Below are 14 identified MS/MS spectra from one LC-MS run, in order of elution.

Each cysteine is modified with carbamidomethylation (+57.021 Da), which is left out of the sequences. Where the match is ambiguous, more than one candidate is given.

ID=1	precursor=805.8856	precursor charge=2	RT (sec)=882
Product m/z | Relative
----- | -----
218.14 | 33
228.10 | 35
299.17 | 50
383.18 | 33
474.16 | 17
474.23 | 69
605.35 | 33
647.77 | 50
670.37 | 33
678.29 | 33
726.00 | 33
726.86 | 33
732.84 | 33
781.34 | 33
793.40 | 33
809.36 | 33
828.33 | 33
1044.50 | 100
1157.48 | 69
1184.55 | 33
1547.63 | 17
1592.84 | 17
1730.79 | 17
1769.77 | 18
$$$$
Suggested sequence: NSDIHTCISEHVAK
Posterior probability: 90%
Share of listed intensity explained: 32% | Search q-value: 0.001 | Residues whose order the peaks leave open: N1-H5, T6-C7, I8-E10, V12-A13
What each peak is: 1044.50 y9, 828.33 b7, 1157.48 b10 +ISE, 647.77 b11 2+ +H, 732.84 b13 2+ +VA

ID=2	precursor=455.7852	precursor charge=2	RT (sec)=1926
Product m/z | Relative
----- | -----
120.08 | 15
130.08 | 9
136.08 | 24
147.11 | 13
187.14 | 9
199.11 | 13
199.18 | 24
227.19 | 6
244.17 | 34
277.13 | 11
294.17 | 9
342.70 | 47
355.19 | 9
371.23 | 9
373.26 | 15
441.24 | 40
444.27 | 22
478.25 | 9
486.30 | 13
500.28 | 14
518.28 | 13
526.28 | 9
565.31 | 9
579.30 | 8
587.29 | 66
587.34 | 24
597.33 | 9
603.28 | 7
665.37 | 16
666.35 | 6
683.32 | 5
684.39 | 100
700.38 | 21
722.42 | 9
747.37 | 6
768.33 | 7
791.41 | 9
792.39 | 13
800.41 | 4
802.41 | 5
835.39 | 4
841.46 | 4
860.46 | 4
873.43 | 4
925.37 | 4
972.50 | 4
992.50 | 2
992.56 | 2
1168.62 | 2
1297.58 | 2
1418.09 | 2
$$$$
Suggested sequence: LIPTLEPK
Posterior probability: 98%
Share of listed intensity explained: 43% | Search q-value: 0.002 | Residues whose order the peaks leave open: L5-E6
What each peak is: 147.11 y1 +K, 244.17 y2 +P, 486.30 y4 +LE, 587.34 y5 +T, 294.17 y5 2+, 684.39 y6 +P, 342.70 y6 2+, 355.19 y3-H2O, 199.18 a2, 441.24 internal-PTLE

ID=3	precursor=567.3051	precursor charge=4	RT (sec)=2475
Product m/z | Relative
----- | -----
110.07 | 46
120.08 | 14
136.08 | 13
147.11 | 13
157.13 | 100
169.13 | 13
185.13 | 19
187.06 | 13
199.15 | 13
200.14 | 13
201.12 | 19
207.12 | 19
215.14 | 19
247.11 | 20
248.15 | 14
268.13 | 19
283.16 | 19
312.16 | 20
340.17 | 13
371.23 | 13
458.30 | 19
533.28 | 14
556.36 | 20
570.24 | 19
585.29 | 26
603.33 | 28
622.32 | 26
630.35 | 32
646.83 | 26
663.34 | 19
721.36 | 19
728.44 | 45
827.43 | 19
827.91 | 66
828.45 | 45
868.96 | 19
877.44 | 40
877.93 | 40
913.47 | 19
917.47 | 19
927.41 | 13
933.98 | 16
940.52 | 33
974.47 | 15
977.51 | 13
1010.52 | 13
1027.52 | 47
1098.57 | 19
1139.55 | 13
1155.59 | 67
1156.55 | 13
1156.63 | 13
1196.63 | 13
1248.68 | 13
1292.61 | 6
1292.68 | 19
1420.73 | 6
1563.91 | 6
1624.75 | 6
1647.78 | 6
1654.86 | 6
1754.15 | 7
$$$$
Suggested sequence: AINTLVTNFHGASPDNRPTLK
Posterior probability: 99%
Share of listed intensity explained: 42% | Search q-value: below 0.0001 | Residues whose order the peaks leave open: A1-I2, N3-T4, T7-F9, A12-S13, P14-D15, N16-R17, P18-K21
What each peak is: 458.30 y4, 728.44 y6 +NR, 940.52 y8 +PD, 1098.57 y10 +AS, 1155.59 y11 +G, 1292.68 y12 +H, 646.83 y12 2+, 1654.86 y15 +TNF, 827.91 y15 2+, 877.44 y16 2+ +V, 585.29 y16 3+, 933.98 y17 2+ +L, 185.13 b2 +AI, 1010.52 y9-NH3, 157.13 a2, 110.07 imm. H, 120.08 imm. F

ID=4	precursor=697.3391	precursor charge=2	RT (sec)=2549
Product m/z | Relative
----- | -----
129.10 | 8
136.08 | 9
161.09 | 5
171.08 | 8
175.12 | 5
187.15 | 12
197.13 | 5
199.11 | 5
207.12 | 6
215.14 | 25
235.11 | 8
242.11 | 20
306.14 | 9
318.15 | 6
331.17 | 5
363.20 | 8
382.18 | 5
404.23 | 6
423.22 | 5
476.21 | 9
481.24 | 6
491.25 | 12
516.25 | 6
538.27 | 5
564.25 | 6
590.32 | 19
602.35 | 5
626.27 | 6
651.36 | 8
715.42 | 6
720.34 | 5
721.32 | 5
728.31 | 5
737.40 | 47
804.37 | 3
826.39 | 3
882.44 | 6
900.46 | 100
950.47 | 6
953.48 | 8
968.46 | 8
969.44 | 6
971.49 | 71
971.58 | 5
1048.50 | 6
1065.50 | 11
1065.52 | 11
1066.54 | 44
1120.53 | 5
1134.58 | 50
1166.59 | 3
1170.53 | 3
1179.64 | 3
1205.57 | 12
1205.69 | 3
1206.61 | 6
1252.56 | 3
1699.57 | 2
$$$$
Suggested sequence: TSAYAYFVQTSR
Posterior probability: 99%
Share of listed intensity explained: 60% | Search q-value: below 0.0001 | Residues whose order the peaks leave open: T1-S2, T10-R12
What each peak is: 363.20 y3 +TSR, 491.25 y4 +Q, 590.32 y5 +V, 737.40 y6 +F, 900.46 y7 +Y, 971.49 y8 +A, 1134.58 y9 +Y, 1205.57 y10 +A, 804.37 b7, 882.44 y7-H2O, 953.48 y8-H2O, 171.08 b2-H2O, 242.11 b3-H2O, 476.21 b5-H2O, 235.11 internal-AY, 306.14 internal-AYA, 382.18 internal-AYF, 538.27 internal-YFVQ, 136.08 imm. Y

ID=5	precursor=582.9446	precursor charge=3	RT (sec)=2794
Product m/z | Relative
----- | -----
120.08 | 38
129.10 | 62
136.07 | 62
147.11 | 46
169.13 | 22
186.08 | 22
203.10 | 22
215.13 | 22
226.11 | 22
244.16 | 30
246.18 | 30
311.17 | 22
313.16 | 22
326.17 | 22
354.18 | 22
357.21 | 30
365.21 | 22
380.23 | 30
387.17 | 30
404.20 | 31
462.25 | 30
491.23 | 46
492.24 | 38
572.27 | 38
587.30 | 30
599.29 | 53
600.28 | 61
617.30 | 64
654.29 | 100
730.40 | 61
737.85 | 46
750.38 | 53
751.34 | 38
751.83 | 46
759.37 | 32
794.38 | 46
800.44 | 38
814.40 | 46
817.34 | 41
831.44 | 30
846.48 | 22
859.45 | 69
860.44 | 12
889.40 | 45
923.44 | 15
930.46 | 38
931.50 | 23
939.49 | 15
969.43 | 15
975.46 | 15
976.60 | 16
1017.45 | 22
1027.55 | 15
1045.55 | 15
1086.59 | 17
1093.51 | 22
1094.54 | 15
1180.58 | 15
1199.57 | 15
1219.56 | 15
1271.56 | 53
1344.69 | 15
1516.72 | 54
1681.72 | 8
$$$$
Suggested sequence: REPFSLEAYYSCPK
Posterior probability: 99%
Share of listed intensity explained: 37% | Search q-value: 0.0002 | Residues whose order the peaks leave open: R1-S5
What each peak is: 147.11 y1 +K, 244.16 y2 +P, 404.20 y3 +C, 491.23 y4 +S, 654.29 y5 +Y, 817.34 y6 +Y, 1017.45 y8 +EA, 617.30 b5, 730.40 b6 +L, 859.45 b7 +E, 930.46 b8 +A, 387.17 y3-NH3, 599.29 b5-H2O, 600.28 b5-NH3, 120.08 imm. F, 136.07 imm. Y

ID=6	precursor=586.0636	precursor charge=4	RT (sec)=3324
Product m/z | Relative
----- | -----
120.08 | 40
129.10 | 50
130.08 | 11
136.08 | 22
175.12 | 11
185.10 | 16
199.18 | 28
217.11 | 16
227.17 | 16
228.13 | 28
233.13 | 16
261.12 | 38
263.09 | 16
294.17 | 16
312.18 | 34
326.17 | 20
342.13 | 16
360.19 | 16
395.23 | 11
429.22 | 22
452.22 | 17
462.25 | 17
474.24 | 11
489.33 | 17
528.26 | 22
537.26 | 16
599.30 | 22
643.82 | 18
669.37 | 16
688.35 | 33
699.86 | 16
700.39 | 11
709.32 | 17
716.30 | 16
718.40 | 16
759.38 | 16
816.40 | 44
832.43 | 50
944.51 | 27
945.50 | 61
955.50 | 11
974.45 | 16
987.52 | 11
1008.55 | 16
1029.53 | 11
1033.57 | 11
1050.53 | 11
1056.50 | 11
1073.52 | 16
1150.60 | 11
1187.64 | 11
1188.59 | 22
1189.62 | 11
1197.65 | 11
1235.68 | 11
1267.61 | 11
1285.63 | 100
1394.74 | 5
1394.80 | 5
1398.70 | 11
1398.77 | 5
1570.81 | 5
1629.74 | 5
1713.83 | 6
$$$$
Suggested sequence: GVPYVINVTLPDEKQNYVHR
Posterior probability: 90%
Share of listed intensity explained: 37% | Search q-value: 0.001 | Residues whose order the peaks leave open: G1-T9, D12-E13, N16-V18, H19-R20
What each peak is: 312.18 y2 +HR, 688.35 y5 +NYV, 816.40 y6 +Q, 944.51 y7 +K, 1188.59 y9 +DE, 1285.63 y10 +P, 429.22 y10 3+, 1398.70 y11 +L, 699.86 y11 2+, 294.17 y2-H2O, 528.26 y8-H2O 2+, 1267.61 y10-H2O, 129.10 a2, 326.17 internal-LPD, 360.19 internal-VPY, 136.08 imm. Y

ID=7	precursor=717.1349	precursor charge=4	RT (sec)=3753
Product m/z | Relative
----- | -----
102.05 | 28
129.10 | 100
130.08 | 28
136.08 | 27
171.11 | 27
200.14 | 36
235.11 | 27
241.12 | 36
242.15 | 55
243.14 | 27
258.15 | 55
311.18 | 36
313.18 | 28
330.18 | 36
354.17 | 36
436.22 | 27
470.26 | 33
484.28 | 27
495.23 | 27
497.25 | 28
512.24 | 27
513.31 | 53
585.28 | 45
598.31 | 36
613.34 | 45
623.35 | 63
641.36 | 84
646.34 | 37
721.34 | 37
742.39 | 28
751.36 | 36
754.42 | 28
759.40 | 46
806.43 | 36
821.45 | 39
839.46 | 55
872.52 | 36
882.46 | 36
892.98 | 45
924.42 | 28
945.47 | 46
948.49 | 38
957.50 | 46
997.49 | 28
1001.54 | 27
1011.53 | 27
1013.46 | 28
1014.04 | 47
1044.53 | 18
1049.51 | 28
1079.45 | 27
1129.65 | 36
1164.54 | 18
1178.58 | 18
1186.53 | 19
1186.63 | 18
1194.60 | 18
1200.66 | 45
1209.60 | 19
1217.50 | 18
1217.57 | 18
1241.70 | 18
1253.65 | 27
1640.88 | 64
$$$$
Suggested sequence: AKEAIQPTLEGSPTGGQAKEILEELQK
Posterior probability: 90%
Share of listed intensity explained: 43% | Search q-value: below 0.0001 | Residues whose order the peaks leave open: A1-K2, E3-I5, P7-T8, G11-S12, P13-Q17, E23-K27
What each peak is: 646.34 y5, 872.52 y7 +IL, 1001.54 y8 +E, 1129.65 y9 +K, 1200.66 y10 +A, 1640.88 y15, 892.98 y17 2+ +GS, 957.50 y18 2+ +E, 1014.04 y19 2+ +L, 742.39 y21 3+ +PT, 200.14 b2 +AK, 513.31 b5 +EAI, 641.36 b6 +Q, 839.46 b8 +PT, 129.10 y1-H2O, 258.15 y2-NH3, 948.49 y18-H2O 2+, 311.18 b3-H2O, 623.35 b6-H2O, 821.45 b8-H2O

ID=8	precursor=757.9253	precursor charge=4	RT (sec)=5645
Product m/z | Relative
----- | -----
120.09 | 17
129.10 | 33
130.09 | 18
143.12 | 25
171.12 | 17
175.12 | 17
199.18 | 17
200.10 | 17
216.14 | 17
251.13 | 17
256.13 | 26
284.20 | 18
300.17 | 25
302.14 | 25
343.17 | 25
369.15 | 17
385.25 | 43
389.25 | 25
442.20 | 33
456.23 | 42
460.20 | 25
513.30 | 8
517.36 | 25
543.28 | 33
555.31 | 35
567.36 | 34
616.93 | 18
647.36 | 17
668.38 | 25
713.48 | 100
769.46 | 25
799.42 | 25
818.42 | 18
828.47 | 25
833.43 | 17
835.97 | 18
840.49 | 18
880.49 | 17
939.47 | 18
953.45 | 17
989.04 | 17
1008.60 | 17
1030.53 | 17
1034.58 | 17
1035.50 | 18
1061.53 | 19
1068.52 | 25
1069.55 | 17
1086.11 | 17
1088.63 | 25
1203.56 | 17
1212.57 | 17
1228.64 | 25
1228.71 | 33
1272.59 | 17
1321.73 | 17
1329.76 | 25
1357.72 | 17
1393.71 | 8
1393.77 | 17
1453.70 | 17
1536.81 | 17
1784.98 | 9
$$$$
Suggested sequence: GLLTPGTSLVLLEAQAATGFM(+15.99)IDPVKNKK
Posterior probability: 90%
Share of listed intensity explained: 35% | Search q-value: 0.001 | Residues whose order the peaks leave open: G1-L3, P5-L9, V10-L11, L12-A14, Q15-A17, T18-F20, M21-D23, P24-V25, N27-K29
What each peak is: 389.25 y3 +NKK, 517.36 y4 +K, 713.48 y6 +PV, 1088.63 y9 +M(+15.99)ID, 1393.77 y12 +TGF, 555.31 y15 3+ +QAA, 989.04 y18 2+ +LEA, 284.20 b3 +GLL, 385.25 b4 +T, 840.49 b9, 129.10 y1-H2O, 130.09 y1-NH3, 1228.71 y11-CH4SO, 1329.76 y12-CH4SO, 1086.11 y20-H2O 2+, 143.12 a2, 343.17 internal-PGTS

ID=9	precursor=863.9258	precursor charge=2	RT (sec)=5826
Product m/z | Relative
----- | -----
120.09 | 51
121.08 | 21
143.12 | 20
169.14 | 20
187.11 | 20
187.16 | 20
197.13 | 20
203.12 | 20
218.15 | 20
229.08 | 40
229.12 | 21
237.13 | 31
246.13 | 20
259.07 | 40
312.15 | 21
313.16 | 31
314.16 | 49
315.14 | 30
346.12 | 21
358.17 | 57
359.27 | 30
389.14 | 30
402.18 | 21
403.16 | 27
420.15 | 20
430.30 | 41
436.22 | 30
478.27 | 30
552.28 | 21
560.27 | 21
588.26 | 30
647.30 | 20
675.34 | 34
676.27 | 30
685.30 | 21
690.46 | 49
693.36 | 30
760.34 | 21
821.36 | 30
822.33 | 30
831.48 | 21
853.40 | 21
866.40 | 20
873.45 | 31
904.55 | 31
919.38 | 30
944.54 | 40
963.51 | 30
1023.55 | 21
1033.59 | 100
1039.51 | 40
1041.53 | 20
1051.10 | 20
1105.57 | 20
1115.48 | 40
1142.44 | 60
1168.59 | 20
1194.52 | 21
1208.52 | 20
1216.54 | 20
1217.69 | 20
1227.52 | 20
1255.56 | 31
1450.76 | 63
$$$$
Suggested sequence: EM(+15.99)SGCLEDVFLAIVK
Posterior probability: 90%
Share of listed intensity explained: 19% | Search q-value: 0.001 | Residues whose order the peaks leave open: E1-M2, S3-L6, D8-V9, F10-L11, I13-K15
What each peak is: 359.27 y3 +IVK, 430.30 y4 +A, 690.46 y6 +FL, 904.55 y8 +DV, 1033.59 y9 +E, 1450.76 y13, 259.07 b2-H2O

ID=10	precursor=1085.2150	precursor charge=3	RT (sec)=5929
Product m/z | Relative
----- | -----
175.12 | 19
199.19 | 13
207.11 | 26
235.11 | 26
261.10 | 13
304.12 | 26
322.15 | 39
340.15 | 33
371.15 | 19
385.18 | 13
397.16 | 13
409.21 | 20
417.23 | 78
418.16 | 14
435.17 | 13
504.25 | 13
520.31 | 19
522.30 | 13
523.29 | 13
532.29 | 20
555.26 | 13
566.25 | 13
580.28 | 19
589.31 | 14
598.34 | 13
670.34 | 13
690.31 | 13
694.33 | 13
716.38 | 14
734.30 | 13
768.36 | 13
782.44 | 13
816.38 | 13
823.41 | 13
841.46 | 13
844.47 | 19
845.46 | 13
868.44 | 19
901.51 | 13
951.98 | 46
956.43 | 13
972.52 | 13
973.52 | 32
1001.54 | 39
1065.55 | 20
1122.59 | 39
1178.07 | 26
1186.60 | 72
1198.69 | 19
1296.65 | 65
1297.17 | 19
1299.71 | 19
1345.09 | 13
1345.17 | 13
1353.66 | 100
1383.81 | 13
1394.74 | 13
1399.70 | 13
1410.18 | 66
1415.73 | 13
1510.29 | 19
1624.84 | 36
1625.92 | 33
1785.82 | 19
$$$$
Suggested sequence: YASILNGYQNQVTSMEQQLVQLRGDLER
Posterior probability: 90%
Share of listed intensity explained: 38% | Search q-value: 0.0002 | Residues whose order the peaks leave open: Y1-A2, S3-I4, G7-Y8, Q11-V12, T13-Q18, L19-E27
What each peak is: 175.12 y1 +R, 1198.69 y10, 951.98 y16 2+, 1065.55 y18 2+ +QV, 1122.59 y19 2+ +N, 1186.60 y20 2+ +Q, 1296.65 y22 2+ +GY, 1353.66 y23 2+ +N, 1410.18 y24 2+ +L, 1510.29 y26 2+ +SI, 235.11 b2 +YA, 841.46 y7-NH3, 1178.07 y20-NH3 2+, 1345.17 y23-NH3 2+, 207.11 a2

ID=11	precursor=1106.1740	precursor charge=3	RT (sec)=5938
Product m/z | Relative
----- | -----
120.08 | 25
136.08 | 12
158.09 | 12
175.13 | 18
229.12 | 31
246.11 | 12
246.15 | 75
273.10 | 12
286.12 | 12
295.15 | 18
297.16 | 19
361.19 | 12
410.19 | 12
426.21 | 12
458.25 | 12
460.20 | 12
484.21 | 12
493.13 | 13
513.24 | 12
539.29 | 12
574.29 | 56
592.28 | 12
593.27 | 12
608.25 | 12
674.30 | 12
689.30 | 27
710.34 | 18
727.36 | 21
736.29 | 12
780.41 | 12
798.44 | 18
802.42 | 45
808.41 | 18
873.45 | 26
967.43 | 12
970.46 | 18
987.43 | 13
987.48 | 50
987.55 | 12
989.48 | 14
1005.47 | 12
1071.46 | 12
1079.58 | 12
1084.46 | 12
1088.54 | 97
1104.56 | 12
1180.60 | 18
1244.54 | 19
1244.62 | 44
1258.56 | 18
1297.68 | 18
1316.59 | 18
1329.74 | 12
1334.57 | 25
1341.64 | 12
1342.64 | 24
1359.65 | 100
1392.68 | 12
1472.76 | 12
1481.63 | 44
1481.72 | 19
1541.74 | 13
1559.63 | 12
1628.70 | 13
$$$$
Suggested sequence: VGPDTEKVYDDDFFESLDGVTNALDNVDAR
Posterior probability: 90%
Share of listed intensity explained: 56% | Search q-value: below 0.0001 | Residues whose order the peaks leave open: V1-K7, V8-Y9, E15-S16, G19-V20, L24-D25, N26-D28, A29-R30
What each peak is: 246.15 y2 +AR, 574.29 y5 +NVD, 802.42 y7 +LD, 873.45 y8 +A, 987.48 y9 +N, 1088.54 y10 +T, 1244.62 y12 +GV, 1359.65 y13 +D, 1472.76 y14 +L, 727.36 b7, 989.48 b9 +VY, 1334.57 b12 +DDD, 1481.63 b13 +F, 1628.70 b14 +F, 158.09 y1-NH3, 970.46 y9-NH3, 1341.64 y13-H2O, 1342.64 y13-NH3, 1541.74 y15-H2O, 710.34 b7-NH3, 808.41 b8-H2O, 120.08 imm. F, 136.08 imm. Y

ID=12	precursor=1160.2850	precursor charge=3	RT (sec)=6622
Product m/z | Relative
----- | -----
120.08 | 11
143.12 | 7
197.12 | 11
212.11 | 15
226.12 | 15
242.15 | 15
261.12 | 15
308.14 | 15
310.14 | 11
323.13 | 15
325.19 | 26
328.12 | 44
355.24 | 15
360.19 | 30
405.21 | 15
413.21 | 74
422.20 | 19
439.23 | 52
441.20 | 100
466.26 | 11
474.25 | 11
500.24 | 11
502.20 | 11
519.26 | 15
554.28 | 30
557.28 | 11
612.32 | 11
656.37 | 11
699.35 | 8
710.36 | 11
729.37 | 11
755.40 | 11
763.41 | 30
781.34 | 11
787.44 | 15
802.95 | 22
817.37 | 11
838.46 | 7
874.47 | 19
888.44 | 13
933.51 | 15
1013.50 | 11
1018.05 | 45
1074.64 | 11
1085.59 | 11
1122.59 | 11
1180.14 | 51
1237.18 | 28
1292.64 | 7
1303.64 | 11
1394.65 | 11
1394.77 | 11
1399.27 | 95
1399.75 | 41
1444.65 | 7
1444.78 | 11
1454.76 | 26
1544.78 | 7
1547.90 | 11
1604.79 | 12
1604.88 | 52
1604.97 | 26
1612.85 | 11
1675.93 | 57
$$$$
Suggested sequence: (-17.03)-QSEILQPVQNPNLPYVAPISGGLREGMALYLK
Posterior probability: 90%
Share of listed intensity explained: 59% | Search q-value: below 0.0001 | Residues whose order the peaks leave open: Q1-E3, P7-Q9, P11-L13, P14-V16, P18-I19, S20-K32
What each peak is: 1394.77 y13, 1604.88 y15 +PI, 802.95 y15 2+, 1675.93 y16 +A, 838.46 y16 2+, 1018.05 y19 2+ +PYV, 1180.14 y22 2+ +PNL, 1237.18 y23 2+ +N, 1399.27 y26 2+ +PVQ, 328.12 b3 +(-17.03)-QSE, 441.20 b4 +I, 554.28 b5 +L, 1122.59 y21-H2O 2+, 1454.76 y27-NH3 2+, 413.21 a4, 212.11 internal-NP, 226.12 internal-QP, 261.12 internal-PY, 325.19 internal-QPV, 360.19 internal-PYV, 439.23 internal-PVQN

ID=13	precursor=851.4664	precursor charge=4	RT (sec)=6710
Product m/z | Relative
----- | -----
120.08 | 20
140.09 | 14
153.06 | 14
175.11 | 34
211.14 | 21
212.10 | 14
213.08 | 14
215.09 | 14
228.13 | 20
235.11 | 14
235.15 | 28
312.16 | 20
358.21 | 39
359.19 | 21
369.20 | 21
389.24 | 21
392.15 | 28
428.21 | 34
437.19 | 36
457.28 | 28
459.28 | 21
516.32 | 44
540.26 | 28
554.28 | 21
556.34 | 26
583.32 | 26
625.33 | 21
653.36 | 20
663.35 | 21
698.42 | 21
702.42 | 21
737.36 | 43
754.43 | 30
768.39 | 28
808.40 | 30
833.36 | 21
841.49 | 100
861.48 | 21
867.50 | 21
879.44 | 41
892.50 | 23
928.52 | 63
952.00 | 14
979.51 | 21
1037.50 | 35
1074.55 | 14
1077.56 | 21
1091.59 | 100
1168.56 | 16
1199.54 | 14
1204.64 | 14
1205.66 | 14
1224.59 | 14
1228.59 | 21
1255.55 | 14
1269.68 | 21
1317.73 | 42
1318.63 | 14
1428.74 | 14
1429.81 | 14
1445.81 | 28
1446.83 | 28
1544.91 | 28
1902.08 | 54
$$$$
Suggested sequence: DPVNKVTIASM(+15.99)DTIPLFVQLLYSPLDNVKR
Posterior probability: 90%
Share of listed intensity explained: 34% | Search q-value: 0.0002 | Residues whose order the peaks leave open: D1-P2, N4-V6, T7-I8, A9-I14, P15-V18, P24-D26, N27-R30
What each peak is: 516.32 y4, 841.49 y7 +PLD, 928.52 y8 +S, 1091.59 y9 +Y, 1317.73 y11 +LL, 1445.81 y12 +Q, 1902.08 y16, 213.08 b2 +DP, 312.16 b3 +V, 653.36 b6 +NKV, 867.50 b8 +TI, 979.51 b18 2+, 1074.55 y9-NH3, 698.42 internal-PLFVQL, 120.08 imm. F

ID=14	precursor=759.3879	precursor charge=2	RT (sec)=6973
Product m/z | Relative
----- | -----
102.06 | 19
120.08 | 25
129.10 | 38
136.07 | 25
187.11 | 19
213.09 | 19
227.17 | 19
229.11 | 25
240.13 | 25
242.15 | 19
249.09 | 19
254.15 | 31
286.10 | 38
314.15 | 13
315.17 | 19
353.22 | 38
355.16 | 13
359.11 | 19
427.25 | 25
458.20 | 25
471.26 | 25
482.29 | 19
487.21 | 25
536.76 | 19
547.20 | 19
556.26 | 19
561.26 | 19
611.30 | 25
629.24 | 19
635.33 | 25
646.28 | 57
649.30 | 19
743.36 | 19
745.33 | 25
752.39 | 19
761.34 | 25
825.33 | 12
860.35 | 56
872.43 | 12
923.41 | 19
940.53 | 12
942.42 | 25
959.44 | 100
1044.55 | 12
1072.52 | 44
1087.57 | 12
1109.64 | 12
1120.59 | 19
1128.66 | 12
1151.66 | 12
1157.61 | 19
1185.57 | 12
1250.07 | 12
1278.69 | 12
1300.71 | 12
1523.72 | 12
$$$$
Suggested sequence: STDENVVDVILASVG
Posterior probability: 90%
Share of listed intensity explained: 31% | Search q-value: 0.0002 | Residues whose order the peaks leave open: S1-N5, L11-G15
What each peak is: 547.20 b5, 646.28 b6 +V, 745.33 b7 +V, 860.35 b8 +D, 959.44 b9 +V, 1072.52 b10 +I, 286.10 b3-H2O, 629.24 b6-NH3, 942.42 b9-NH3, 102.06 imm. E

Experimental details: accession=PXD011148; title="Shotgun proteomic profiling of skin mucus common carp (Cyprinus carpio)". The sample was obtained from Cyprinus carpio. Sample conditions: material: skin mucus; treatment: non-exposed control; group: non-exposed control. Protein cleavage by trypsin. Which instrument? TripleTOF 5600.